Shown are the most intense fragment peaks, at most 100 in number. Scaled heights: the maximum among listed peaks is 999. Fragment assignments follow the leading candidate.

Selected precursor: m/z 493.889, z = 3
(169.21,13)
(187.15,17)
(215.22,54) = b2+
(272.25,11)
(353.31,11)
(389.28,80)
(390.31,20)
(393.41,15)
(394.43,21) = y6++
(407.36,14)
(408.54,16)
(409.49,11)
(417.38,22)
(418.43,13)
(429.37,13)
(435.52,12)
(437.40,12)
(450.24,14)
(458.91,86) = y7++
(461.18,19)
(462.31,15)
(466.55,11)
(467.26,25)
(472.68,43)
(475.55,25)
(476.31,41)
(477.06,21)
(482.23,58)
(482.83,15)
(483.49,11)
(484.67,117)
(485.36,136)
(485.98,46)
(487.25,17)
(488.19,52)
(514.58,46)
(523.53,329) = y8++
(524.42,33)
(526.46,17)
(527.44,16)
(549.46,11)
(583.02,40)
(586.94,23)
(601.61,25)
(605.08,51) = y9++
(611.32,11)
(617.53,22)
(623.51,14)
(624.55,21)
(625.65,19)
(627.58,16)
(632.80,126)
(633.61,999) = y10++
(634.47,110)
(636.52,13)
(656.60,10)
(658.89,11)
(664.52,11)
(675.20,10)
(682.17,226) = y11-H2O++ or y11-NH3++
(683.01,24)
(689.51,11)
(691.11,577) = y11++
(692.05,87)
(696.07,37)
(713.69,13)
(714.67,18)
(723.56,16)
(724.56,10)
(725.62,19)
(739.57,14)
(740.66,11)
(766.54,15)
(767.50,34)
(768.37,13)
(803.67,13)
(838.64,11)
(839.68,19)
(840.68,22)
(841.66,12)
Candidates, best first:
1. VDGYEEM(+15.99)LTHNR (very strong)
Calculated mass: 1478.6460 Da
Explained intensity: 55%
Organism: Selaginella moellendorffii
Precursor neutral mass: 1478.645 Da

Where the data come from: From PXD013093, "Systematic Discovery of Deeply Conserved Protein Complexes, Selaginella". The sample was sourced from Selaginella moellendorffii. Conditions of this sample: run type: fraction series; material: green tissue; extract: native protein extract, size exclusion chromatography; fraction: SEC fraction 06. The peptides result from digestion with trypsin. Acquisition instrument: Orbitrap Fusion Lumos. MS2 resolution: low (0.5 m/z tolerance).